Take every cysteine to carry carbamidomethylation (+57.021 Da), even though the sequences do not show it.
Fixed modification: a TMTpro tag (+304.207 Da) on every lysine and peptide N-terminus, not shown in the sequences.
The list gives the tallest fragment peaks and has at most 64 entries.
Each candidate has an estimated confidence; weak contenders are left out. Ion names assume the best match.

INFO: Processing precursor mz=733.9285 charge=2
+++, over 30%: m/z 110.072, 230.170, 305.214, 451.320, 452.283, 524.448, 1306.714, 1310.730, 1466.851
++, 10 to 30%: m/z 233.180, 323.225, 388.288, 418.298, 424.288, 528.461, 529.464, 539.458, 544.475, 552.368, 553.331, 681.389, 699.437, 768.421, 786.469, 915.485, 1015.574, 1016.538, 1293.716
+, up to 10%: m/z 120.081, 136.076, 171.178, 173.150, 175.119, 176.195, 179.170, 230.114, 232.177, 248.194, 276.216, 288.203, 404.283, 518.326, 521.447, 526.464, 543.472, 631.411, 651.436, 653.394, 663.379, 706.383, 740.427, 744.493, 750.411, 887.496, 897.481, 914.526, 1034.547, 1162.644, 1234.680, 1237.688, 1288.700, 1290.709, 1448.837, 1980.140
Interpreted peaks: y1 = 451.320 | y2 = 552.368 | y3 = 699.437 | y4 = 786.469 | y5 = 914.526 | y6 = 1015.574 | b1 = 452.283 | b2 = 553.331 | b3 = 681.389 | b4 = 768.421 | b5 = 915.485 | b6 = 1016.538 | b3-H2O = 663.379 | b4-H2O = 750.411 | b5-H2O = 897.481 | a1 = 424.288 | a3 = 653.394 | a4 = 740.427 | a5 = 887.496 | p = 1466.851 | imm F = 120.081 | intact tag = 305.214
Peptide: FTQSFTK
Match confidence: 99%
Error: -0.1 ppm
Explained intensity: 43%
Backbone bonds with an ion: 6 of 6
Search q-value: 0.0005
Source protein: Inactive dual specificity phosphatase 27 (DUSP27, A0A9F3W1S3)
Organism: Python bivittatus
Precursor neutral mass: 1465.842 Da

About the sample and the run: The biological material was derived from Python bivittatus. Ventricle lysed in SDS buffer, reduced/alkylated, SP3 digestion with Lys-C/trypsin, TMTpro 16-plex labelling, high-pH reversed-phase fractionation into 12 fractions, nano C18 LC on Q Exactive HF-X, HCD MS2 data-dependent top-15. Sample conditions: material: heart ventricle tissue; mixed: pooled feeding timepoints (TMT multiplex). The protease here was trypsin. For these measurements the instrument was Q Exactive HF-X. These are deconvoluted peaks, so an ion of higher charge, the precursor included, can appear at its 1+ m/z.